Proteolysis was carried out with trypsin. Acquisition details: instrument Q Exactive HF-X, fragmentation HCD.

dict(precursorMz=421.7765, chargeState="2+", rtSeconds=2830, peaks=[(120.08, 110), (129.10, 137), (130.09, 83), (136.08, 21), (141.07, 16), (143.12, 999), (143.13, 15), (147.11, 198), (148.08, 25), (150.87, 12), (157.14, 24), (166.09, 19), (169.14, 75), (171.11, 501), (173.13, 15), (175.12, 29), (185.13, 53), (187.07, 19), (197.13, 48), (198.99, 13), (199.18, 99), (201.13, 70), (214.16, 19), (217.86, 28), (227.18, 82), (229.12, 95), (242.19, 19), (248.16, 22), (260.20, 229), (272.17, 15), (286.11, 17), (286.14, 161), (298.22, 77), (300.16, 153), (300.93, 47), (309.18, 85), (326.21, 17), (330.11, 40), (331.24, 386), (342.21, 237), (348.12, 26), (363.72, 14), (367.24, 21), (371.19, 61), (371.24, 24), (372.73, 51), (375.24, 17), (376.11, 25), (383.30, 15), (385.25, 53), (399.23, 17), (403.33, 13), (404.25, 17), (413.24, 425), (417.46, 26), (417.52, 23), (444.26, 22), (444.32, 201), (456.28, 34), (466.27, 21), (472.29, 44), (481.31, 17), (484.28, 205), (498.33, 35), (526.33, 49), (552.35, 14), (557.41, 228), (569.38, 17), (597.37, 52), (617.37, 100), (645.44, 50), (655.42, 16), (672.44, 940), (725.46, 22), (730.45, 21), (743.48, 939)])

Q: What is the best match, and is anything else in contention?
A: VADLIALK
P(correct): 99%

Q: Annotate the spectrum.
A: 143.12 is a2, 672.44 is y6, 743.48 is y7, 171.11 is b2, 413.24 is int(ADLI), 331.24 is y3, 342.21 is int(DLI), 260.20 is y2, 557.41 is y5, 444.32 is y4, 147.11 is y1, 286.14 is b3, 300.16 is int(ADL), 129.10 is y1-H2O, 199.18 is int(LI-CO), 229.12 is int(DL), 130.09 is y1-NH3, 227.18 is int(LI), 298.22 is int(LIA), 201.13 is int(DL-CO), 185.13 is int(IA), 157.14 is int(IA-CO), 725.46 is y7-H2O, 242.19 is y2-H2O, 187.07 is int(AD), 399.23 is b4, 363.72 is y7-NH3 2+

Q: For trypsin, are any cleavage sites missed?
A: Missed sites: 0.

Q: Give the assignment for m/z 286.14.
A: Ion b3 is the peak at m/z 286.14: the first 3 residues (VAD), charge 1+.